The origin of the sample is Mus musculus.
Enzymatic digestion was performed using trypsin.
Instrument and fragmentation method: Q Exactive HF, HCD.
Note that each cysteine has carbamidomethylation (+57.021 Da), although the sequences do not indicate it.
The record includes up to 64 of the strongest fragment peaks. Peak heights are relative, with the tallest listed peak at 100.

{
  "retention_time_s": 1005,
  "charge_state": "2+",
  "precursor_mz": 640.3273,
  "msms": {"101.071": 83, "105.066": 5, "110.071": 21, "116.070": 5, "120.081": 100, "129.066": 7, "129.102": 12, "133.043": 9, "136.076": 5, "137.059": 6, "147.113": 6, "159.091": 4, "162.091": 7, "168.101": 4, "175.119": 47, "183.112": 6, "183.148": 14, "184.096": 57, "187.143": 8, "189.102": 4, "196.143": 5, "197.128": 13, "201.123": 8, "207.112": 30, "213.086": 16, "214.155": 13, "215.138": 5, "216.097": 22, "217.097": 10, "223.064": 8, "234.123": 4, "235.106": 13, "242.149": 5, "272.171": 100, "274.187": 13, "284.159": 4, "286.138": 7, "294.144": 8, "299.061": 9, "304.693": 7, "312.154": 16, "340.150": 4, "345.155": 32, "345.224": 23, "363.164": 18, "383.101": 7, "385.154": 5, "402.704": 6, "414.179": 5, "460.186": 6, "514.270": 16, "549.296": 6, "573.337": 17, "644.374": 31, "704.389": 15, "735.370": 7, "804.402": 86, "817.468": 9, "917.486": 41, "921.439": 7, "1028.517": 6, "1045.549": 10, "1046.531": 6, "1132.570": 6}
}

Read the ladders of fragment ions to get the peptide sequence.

The 2+ precursor at m/z 640.3273 corresponds to a neutral mass of 1278.640 Da.

The y ladder begins at 19.018 (water plus a proton) and is read from the C-terminus:
y1 175.119: +156.101 = R
y2 274.187: +99.068 = V
y3 345.224: +71.037 = A
y? 573.337: +228.113 = possibly D + L/I, or E + V, or M + P
y? 644.374: +71.037 = A
y? 804.402: +160.028 = C(+57.02)
y? 917.486: +113.084 = L/I
y? 1045.549: +128.063 = Q
y? 1132.570: +87.021 = S
MH+ minus the last y ion: 147.08 = F

b ladder, starting at 1.007 for a proton, read from the N-terminus:
b2 235.106: +234.099 = possibly A + Y, or F + S, or H + P
b3 363.164: +128.058 = Q

That gives FSQLCA[gap 228.113]AVR; these steps do not settle the rest. L stands for leucine or isoleucine, which have the same mass.

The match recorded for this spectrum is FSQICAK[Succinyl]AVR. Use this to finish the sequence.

The gap of 228.113 is K[Succinyl], calculated 228.111.
Total: 1278.639 Da calculated, 1278.640 Da from the precursor.

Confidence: very strong
Peaks accounted for:
101.071: imm Q
120.081: imm F
133.043: imm C(cam)
175.119: y1
207.112: a2
214.155: QI-CO internal
216.097: SQ internal
217.097: b2-H2O
235.106: b2
242.149: QI internal
274.187: y2
345.155: b3-H2O
345.224: y3
363.164: b3
402.704: y6++
460.186: CAK[Succinyl] internal
573.337: y4
644.374: y5
804.402: y6
917.486: y7
1028.517: y8-NH3
1045.549: y8
1132.570: y9